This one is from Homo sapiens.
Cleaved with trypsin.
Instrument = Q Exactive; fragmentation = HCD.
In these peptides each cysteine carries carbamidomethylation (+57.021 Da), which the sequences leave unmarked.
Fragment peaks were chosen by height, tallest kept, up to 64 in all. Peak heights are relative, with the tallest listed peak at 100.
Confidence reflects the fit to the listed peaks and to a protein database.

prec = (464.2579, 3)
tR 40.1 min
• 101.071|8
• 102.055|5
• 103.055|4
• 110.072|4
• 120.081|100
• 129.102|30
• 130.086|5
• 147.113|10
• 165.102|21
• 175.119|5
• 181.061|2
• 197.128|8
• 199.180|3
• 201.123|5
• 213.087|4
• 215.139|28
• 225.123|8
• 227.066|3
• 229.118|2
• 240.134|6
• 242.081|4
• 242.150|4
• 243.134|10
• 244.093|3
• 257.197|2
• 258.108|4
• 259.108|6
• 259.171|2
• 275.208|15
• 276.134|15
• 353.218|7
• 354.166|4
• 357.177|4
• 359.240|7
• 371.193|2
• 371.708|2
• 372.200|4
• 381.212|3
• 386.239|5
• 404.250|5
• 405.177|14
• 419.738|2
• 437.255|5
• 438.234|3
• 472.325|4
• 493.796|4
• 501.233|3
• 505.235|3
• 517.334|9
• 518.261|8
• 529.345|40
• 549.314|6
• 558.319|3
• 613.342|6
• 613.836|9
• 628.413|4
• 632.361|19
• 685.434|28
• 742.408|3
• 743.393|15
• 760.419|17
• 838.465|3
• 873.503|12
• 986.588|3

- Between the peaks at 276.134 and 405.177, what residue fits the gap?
  Taking the difference yields 129.043, in agreement with glutamate (E), residue mass 129.043.

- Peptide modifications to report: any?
  No modification to report.

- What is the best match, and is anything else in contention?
  FQELLQDLEKK [high]

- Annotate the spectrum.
  147.113 → y1
275.208 → y2
404.250 → y3
517.334 → y4
259.171 → y4(2+)
632.361 → y5
760.419 → y6
873.503 → y7
437.255 → y7(2+)
986.588 → y8
493.796 → y8(2+)
558.319 → y9(2+)
276.134 → b2
405.177 → b3
518.261 → b4
129.102 → y1-H2O
130.086 → y1-NH3
257.197 → y2-H2O
386.239 → y3-H2O
742.408 → y6-H2O
743.393 → y6-NH3
371.708 → y6-H2O(2+)
372.200 → y6-NH3(2+)
549.314 → y9-H2O(2+)
259.108 → b2-NH3
501.233 → b4-NH3
201.123 → internal DL-CO
215.139 → internal EL-CO
225.123 → internal EL-H2O
229.118 → internal DL
242.150 → internal LQ
243.134 → internal EL
244.093 → internal QD
258.108 → internal QE
357.177 → internal LQD
371.193 → internal QEL
101.071 → imm Q
102.055 → imm E
120.081 → imm F

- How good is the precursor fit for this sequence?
  The m/z calculates to 464.2574, so the error is +1.1 ppm.